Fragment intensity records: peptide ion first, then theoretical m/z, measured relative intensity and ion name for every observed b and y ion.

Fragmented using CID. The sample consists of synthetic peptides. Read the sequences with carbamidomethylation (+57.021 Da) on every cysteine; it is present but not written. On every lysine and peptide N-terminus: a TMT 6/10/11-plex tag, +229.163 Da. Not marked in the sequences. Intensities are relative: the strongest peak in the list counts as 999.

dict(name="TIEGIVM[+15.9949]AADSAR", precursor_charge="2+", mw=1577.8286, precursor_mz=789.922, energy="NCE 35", data=[
    (333.1881,999,"y3"),
    (573.3445,999,"b3"),
    (743.4501,500,"b5"),
    (842.5185,500,"b6"),
    (1006.4986,500,"y10"),
    (1246.6550,999,"b10")
])

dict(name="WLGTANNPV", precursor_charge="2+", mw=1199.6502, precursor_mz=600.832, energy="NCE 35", data=[
    (215.1390,422,"y2"),
    (329.1819,84,"y3"),
    (416.2495,155,"b1"),
    (443.2249,464,"y4"),
    (514.2620,99,"y5"),
    (529.3336,436,"b2"),
    (586.3550,141,"b3"),
    (615.3097,28,"y6"),
    (672.3311,99,"y7"),
    (687.4027,84,"b4"),
    (758.4398,84,"b5"),
    (785.4152,155,"y8"),
    (872.4828,141,"b6"),
    (986.5257,999,"b7")
])

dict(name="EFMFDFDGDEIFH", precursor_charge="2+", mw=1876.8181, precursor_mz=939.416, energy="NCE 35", data=[
    (303.1452,170,"y2"),
    (359.2128,60,"b1"),
    (416.2292,40,"y3"),
    (416.6772,50,"y7²⁺"),
    (490.2114,20,"y8²⁺"),
    (506.2812,60,"b2"),
    (545.2719,110,"y4"),
    (547.7249,10,"y9²⁺"),
    (621.2591,10,"y10²⁺"),
    (637.3217,230,"b3"),
    (660.2988,40,"y5"),
    (686.7794,30,"y11²⁺"),
    (717.3203,529,"y6"),
    (784.3901,340,"b4"),
    (832.3472,140,"y7"),
    (899.4171,999,"b5"),
    (979.4156,330,"y8"),
    (1046.4855,410,"b6"),
    (1094.4425,70,"y9"),
    (1161.5125,899,"b7"),
    (1218.5339,120,"b8"),
    (1241.5110,60,"y10"),
    (1333.5608,400,"b9"),
    (1372.5514,40,"y11"),
    (1462.6034,480,"b10"),
    (1519.6199,40,"y12"),
    (1575.6875,609,"b11"),
    (1722.7559,569,"b12")
])

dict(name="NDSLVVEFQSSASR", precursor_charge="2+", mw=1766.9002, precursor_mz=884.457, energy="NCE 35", data=[
    (333.1881,20,"y3"),
    (344.2131,130,"b1"),
    (420.2201,50,"y4"),
    (459.2401,809,"b2"),
    (507.2521,60,"y5"),
    (546.2721,290,"b3"),
    (635.3107,100,"y6"),
    (659.3562,519,"b4"),
    (712.8544,20,"y13²⁺"),
    (758.4246,739,"b5"),
    (782.3792,669,"y7"),
    (857.4930,509,"b6"),
    (911.4218,370,"y8"),
    (986.5356,589,"b7"),
    (1010.4902,599,"y9"),
    (1109.5586,430,"y10"),
    (1133.6040,160,"b8"),
    (1222.6426,180,"y11"),
    (1261.6626,140,"b9"),
    (1309.6747,999,"y12"),
    (1348.6946,60,"b10"),
    (1424.7015,140,"y13"),
    (1435.7267,20,"b11"),
    (1506.7638,20,"b12"),
    (1593.7958,60,"b13")
])

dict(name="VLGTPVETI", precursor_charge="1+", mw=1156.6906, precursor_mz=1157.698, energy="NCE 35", data=[
    (329.2386,40,"b1"),
    (442.3227,210,"b2"),
    (499.3441,280,"b3"),
    (558.3134,100,"y5"),
    (600.3918,999,"b4"),
    (659.3610,10,"y6"),
    (697.4446,20,"b5"),
    (716.3825,10,"y7"),
    (796.5130,410,"b6"),
    (829.4666,130,"y8"),
    (925.5556,869,"b7"),
    (1026.6033,719,"b8")
])